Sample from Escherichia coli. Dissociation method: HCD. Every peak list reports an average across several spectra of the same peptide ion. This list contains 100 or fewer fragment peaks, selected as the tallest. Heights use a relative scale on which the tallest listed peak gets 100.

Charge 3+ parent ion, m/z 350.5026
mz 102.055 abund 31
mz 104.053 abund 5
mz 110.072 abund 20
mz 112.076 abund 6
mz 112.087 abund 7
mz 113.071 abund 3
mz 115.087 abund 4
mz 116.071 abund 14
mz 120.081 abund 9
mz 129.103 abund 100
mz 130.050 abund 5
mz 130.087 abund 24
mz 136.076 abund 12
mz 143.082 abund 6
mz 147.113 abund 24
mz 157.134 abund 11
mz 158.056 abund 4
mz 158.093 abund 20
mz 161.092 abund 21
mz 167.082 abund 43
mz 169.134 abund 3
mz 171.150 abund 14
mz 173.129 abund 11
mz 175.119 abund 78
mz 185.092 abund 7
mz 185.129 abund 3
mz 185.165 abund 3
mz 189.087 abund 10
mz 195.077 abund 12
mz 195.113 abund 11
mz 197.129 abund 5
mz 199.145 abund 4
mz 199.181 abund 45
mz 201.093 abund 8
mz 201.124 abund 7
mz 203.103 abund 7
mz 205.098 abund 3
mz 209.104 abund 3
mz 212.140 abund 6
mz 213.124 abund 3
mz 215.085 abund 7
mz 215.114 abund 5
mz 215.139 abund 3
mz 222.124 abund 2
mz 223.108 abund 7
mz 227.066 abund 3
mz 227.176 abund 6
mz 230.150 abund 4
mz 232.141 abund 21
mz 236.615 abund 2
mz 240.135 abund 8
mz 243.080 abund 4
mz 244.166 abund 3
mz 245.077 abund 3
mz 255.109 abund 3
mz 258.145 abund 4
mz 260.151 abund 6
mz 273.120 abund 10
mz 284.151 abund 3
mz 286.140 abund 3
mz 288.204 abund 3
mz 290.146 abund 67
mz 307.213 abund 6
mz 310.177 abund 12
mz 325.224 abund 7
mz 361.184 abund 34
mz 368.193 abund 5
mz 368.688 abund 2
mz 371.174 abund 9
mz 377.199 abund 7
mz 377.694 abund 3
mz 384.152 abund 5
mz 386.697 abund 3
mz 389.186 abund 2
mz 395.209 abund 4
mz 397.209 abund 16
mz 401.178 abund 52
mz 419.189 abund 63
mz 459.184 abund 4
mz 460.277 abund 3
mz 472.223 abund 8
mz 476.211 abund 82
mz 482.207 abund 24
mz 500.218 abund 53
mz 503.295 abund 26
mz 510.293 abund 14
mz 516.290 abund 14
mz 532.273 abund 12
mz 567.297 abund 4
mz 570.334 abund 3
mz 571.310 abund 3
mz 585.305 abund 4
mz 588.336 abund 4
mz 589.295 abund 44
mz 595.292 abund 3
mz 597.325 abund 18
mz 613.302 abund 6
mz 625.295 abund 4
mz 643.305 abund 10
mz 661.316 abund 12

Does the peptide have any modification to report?
No modifications to list.

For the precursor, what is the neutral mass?
Take the m/z, subtract 1.00728, multiply what remains by 3, and you get 1048.486 Da.

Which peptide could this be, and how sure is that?
EMKELEDR
Chance of being right: 0.99

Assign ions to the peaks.
ion	m/z
y1	175.12
y2	290.15
y3	419.19
b4-H2O	500.22
y3-H2O	401.18
a1	102.06
y1-NH3	158.09
y5	661.32
y4	532.27
y5-H2O	643.31
y2-NH3	273.12
b3-H2O	371.17
y3-H2O++	201.09
immonium R-NH3	112.09
b5-H2O	613.30
immonium M	104.05
y6++	395.21
b2-H2O	243.08
y6-NH3++	386.70
b3	389.19

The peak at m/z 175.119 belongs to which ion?
m/z 175.119 is y1: the last residue (R), charge 1+.

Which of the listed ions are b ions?
b3.

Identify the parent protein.
Adenylosuccinate synthetase (purA, P0A7D4), residues 83 to 90.